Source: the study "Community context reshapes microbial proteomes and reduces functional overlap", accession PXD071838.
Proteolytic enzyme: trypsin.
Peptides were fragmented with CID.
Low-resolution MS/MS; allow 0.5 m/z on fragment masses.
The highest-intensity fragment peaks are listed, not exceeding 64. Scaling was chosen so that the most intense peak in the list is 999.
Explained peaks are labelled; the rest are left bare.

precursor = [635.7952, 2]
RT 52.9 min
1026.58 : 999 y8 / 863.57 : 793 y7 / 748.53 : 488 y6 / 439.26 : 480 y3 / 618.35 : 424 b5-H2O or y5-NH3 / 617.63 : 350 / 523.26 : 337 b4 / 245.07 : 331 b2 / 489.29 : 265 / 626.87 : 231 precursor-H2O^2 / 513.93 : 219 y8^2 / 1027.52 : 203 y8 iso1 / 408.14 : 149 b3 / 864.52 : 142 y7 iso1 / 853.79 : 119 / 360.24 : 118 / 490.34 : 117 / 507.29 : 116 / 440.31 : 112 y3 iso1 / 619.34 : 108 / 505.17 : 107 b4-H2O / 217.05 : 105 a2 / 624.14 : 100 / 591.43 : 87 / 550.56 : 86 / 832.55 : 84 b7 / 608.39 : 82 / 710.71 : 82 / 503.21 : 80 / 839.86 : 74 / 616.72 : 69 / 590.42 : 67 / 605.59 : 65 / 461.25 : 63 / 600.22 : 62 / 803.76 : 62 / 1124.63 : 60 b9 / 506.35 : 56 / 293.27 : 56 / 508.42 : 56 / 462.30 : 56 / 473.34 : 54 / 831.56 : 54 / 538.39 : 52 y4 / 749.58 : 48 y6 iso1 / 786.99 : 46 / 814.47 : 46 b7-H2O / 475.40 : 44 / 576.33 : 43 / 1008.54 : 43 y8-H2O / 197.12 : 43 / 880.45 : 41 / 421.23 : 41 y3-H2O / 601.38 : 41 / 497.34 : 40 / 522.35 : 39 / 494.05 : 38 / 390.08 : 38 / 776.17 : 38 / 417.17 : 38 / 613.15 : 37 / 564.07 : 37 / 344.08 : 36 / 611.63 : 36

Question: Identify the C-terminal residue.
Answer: Lysine, symbol K.

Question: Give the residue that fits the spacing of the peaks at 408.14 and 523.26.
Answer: The residue mass of aspartate (D) is 115.03, which matches the gap of 115.12.

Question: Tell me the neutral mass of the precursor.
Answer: First m/z − 1.00728, then × 2: 1269.576 Da.

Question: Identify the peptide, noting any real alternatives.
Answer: DEYDLPVYEK [99%]